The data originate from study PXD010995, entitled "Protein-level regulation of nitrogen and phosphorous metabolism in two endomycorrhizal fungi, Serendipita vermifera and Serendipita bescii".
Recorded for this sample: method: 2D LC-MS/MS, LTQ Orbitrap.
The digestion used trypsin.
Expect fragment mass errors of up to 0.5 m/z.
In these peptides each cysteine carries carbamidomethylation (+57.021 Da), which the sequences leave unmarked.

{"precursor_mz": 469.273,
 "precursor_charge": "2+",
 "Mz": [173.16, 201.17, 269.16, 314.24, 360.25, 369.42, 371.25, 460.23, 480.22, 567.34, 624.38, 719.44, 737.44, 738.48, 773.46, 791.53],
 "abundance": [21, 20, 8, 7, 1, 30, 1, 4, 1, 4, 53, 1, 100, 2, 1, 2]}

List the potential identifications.
SLIGSYGIK
Estimated probability: 0.99

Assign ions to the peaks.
[(567.34, "y5+"), (624.38, "y6+"), (737.44, "y7+"), (369.42, "y7++"), (201.17, "b2+"), (314.24, "b3+"), (371.25, "b4+"), (791.53, "b8+"), (719.44, "y7-H2O+"), (773.46, "b8-H2O+"), (173.16, "a2+"), (460.23, "precursor-H2O++"), (738.48, "y7+ isotope")]

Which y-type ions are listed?
y5, y6 and y7.

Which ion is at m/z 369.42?
The peak at m/z 369.42 is the ion y7++, which here means the last 7 residues (IGSYGIK), charge 2+.